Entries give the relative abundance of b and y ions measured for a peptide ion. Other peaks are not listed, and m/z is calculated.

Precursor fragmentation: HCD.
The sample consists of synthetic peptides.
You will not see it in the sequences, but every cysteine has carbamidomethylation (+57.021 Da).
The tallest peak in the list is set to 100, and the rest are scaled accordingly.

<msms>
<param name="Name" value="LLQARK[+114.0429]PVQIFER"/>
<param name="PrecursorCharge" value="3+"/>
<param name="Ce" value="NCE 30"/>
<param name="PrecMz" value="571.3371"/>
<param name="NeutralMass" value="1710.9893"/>
<mz>175.119 226.119 227.175 355.234 444.751 451.230 564.314 643.870 679.389 692.373 743.418 791.441 799.960 824.510 888.494</mz>
<intensity>6.00 1.00 10.00 3.00 2.00 6.00 9.00 5.00 28.00 16.00 100.00 4.00 28.00 3.00 6.00</intensity>
<annotation>"y1" "y3 2+" "b2" "b3" "y7 2+" "y3" "y4" "y9 2+" "y10 2+" "y5" "y11 2+" "y6" "y12 2+" "b6" "y7"</annotation>
</msms>

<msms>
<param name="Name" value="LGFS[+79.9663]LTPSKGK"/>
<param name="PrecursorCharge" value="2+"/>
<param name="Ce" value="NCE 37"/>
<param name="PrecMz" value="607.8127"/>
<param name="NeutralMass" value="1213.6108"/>
<mz>147.113 171.113 204.134 318.181 332.229 419.261 516.314 617.362 730.446 897.444 1101.534</mz>
<intensity>11.00 23.00 26.00 2.00 17.00 12.00 100.00 41.99 7.00 3.00 1.00</intensity>
<annotation>"y1" "b2" "y2" "b3" "y3" "y4" "y5" "y6" "y7" "y8" "y10"</annotation>
</msms>

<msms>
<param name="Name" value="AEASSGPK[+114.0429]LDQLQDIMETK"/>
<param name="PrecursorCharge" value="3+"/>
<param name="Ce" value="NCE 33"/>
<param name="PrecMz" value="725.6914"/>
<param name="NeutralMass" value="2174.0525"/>
<mz>147.113 201.087 248.160 272.124 377.203 508.244 553.282 621.328 736.355 836.932 864.413 865.443 952.475 977.497 1105.556 1220.583 1333.667</mz>
<intensity>26.00 100.00 39.99 20.00 18.99 38.99 6.00 28.00 46.00 50.00 40.99 22.00 8.00 31.01 10.00 33.01 20.00</intensity>
<annotation>"y1" "b2" "y2" "b3" "y3" "y4" "y9 2+" "y5" "y6" "y13 2+" "y7" "y14 2+" "y16 2+" "y8" "y9" "y10" "y11"</annotation>
</msms>

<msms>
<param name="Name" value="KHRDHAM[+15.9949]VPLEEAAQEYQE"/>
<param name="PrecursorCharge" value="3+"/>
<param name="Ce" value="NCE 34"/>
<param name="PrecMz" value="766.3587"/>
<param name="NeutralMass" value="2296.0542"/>
<mz>148.060 266.161 276.119 373.196 422.262 439.182 446.714 496.248 537.289 544.775 601.317 665.838 674.348 730.359 745.385 765.878 801.396 865.426 892.421 929.947 991.489 1011.479</mz>
<intensity>28.00 2.67 30.66 2.67 2.67 8.00 10.67 18.66 13.33 8.00 21.34 33.33 8.00 64.01 5.33 100.00 50.68 33.33 6.67 42.68 18.66 8.00</intensity>
<annotation>"y1" "b2" "y2" "b6 2+" "b3" "y3" "b7 2+" "b8 2+" "b4" "b9 2+" "b10 2+" "b11 2+" "b5" "b12 2+" "b6" "b13 2+" "b14 2+" "b15 2+" "b7" "b16 2+" "b8" "b17 2+"</annotation>
</msms>

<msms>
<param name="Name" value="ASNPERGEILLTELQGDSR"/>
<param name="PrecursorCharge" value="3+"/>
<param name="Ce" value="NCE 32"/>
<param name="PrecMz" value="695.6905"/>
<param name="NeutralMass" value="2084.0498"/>
<mz>159.076 175.119 262.151 273.119 338.175 377.178 421.194 434.199 477.736 534.278 562.258 641.344 655.316 675.342 804.385 841.380 905.432 906.976 954.464 963.998 1018.516 1067.548 1131.600 1180.632 1410.722</mz>
<intensity>3.00 10.00 98.00 3.00 2.00 4.00 3.00 47.00 15.00 17.00 73.00 4.00 3.00 81.01 54.98 47.00 100.00 23.00 74.02 11.00 37.01 81.01 7.00 27.00 3.00</intensity>
<annotation>"b2" "y1" "y2" "b3" "y6 2+" "y3" "b8 2+" "y4" "b9 2+" "b10 2+" "y5" "b12 2+" "b6" "y6" "y7" "b8" "y8" "y16 2+" "b9" "y17 2+" "y9" "b10" "y10" "b11" "b13"</annotation>
</msms>

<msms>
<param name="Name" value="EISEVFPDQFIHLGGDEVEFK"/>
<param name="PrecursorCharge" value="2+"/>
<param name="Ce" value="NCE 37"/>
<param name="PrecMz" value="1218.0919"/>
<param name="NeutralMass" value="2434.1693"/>
<mz>147.113 243.134 294.181 330.166 459.209 522.292 558.277 651.335 880.405 993.489 1130.548 1243.632 1390.700 1730.838</mz>
<intensity>56.49 100.00 92.92 47.07 94.14 23.54 34.11 29.42 100.00 78.81 97.66 17.65 17.65 43.53</intensity>
<annotation>"y1" "b2" "y2" "b3" "b4" "y4" "b5" "y5" "y8" "y9" "y10" "y11" "y12" "y15"</annotation>
</msms>

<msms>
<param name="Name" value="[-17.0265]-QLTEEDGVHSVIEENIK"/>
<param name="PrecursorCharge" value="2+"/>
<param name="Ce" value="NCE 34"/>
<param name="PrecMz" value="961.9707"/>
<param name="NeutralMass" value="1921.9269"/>
<mz>147.113 260.197 326.171 374.240 534.788 632.325 745.409 931.509 992.432 1068.568 1079.464 1178.532 1291.616 1420.659 1663.745</mz>
<intensity>100.00 70.02 68.99 40.99 32.01 32.01 29.00 37.01 81.98 40.99 52.00 54.00 47.00 40.99 40.99</intensity>
<annotation>"y1" "y2" "b3" "y3" "y9 2+" "y5" "y6" "y8" "b9" "y9" "b10" "b11" "b12" "b13" "b15"</annotation>
</msms>

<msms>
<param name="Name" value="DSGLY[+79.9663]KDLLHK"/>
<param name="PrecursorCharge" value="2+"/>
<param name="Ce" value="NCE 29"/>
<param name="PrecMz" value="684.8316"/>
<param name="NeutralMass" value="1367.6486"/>
<mz>147.113 203.066 260.088 284.172 373.172 397.256 498.749 510.340 555.291 583.802 611.779 616.201 625.367 627.318 744.296 753.462 859.323 972.407 996.491 1085.491 1166.597 1222.550</mz>
<intensity>24.00 3.00 17.00 49.00 9.00 13.00 15.00 32.01 20.00 71.00 52.00 16.00 14.00 100.00 3.00 22.00 29.00 21.00 42.99 46.00 9.00 18.99</intensity>
<annotation>"y1" "b2" "b3" "y2" "b4" "y3" "y7 2+" "y4" "y8 2+" "y9 2+" "b10 2+" "b5" "y5" "y10 2+" "b6" "y6" "b7" "b8" "y7" "b9" "y9" "b10"</annotation>
</msms>

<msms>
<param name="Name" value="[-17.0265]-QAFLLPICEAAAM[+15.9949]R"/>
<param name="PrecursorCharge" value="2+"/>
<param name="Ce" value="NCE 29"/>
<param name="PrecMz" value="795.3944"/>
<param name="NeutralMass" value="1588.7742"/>
<mz>175.119 322.154 330.145 393.191 443.229 464.229 517.742 535.266 556.313 574.284 664.308 824.339 937.423 1034.476 1147.560</mz>
<intensity>2.00 1.00 15.00 3.00 54.00 3.00 29.00 3.00 8.00 9.00 3.00 10.00 2.00 100.00 6.00</intensity>
<annotation>"y1" "y2" "b3" "y3" "b4" "y4" "y9 2+" "y5" "b5" "y10 2+" "y6" "y7" "y8" "y9" "y10"</annotation>
</msms>

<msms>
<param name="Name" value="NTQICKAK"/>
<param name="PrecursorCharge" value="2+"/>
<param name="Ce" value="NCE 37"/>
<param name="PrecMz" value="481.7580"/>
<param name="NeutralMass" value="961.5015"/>
<mz>147.113 216.098 218.150 310.183 344.156 346.245 374.213 424.737 457.241 506.276 619.360 747.418 816.403 848.466</mz>
<intensity>43.99 38.99 33.01 2.00 16.00 34.01 2.00 18.01 2.00 100.00 97.02 41.99 3.00 13.00</intensity>
<annotation>"y1" "b2" "y2" "y5 2+" "b3" "y3" "y6 2+" "y7 2+" "b4" "y4" "y5" "y6" "b7" "y7"</annotation>
</msms>

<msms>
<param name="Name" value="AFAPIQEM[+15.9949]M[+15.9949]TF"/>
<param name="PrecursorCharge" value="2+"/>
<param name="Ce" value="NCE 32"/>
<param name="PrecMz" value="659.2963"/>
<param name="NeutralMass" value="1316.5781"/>
<mz>166.086 219.113 267.134 290.150 387.203 414.169 500.287 561.205 628.345 757.388 818.306 904.423 1028.443</mz>
<intensity>31.01 100.00 17.00 21.00 8.00 6.00 3.00 7.00 2.00 4.00 3.00 3.00 12.00</intensity>
<annotation>"y1" "b2" "y2" "b3" "b4" "y3" "b5" "y4" "b6" "b7" "y6" "b8" "y8"</annotation>
</msms>

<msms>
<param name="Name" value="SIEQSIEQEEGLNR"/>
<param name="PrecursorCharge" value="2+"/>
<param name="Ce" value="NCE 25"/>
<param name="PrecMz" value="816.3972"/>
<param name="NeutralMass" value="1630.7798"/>
<mz>175.119 201.123 289.162 330.166 402.246 458.225 459.267 544.273 545.257 587.789 588.310 651.818 658.341 716.339 717.353 787.383 845.411 915.442 974.454 1044.484 1087.538 1173.527 1174.570 1230.548 1302.628 1343.633 1431.671</mz>
<intensity>11.00 37.99 32.01 25.00 8.00 24.00 46.00 1.00 23.00 2.00 33.01 20.00 9.00 27.00 37.99 8.00 47.00 3.00 100.00 4.00 35.01 3.00 58.98 2.00 16.00 2.00 11.00</intensity>
<annotation>"y1" "b2" "y2" "b3" "y3" "b4" "y4" "y9 2+" "b5" "y10 2+" "y5" "y11 2+" "b6" "y12 2+" "y6" "b7" "y7" "b8" "y8" "b9" "y9" "b10" "y10" "b11" "y11" "b12" "y12"</annotation>
</msms>

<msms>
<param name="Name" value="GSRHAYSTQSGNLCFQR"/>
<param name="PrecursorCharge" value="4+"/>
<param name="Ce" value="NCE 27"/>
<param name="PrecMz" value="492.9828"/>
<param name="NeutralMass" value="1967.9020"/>
<mz>145.061 175.119 225.627 303.178 305.642 336.664 359.169 362.184 380.180 419.205 430.704 438.221 450.246 453.885 494.733 509.258 538.249 566.760 610.277 623.782 672.321 680.324 723.361 759.353 760.339 837.404 860.401 988.460</mz>
<intensity>3.00 16.00 7.00 18.01 9.00 5.00 3.00 9.00 4.00 2.00 9.00 3.00 100.00 14.00 37.01 6.00 24.00 28.00 99.02 89.01 12.00 31.01 21.00 4.00 3.00 8.00 5.00 2.00</intensity>
<annotation>"b2" "y1" "y3 2+" "y2" "y4 2+" "b6 2+" "b10 3+" "y5 2+" "b7 2+" "y6 2+" "b8 2+" "b4" "y3" "b13 3+" "b9 2+" "b5" "b10 2+" "b11 2+" "y4" "b12 2+" "b6" "b13 2+" "y5" "b7" "b14 2+" "y6" "b8" "b9"</annotation>
</msms>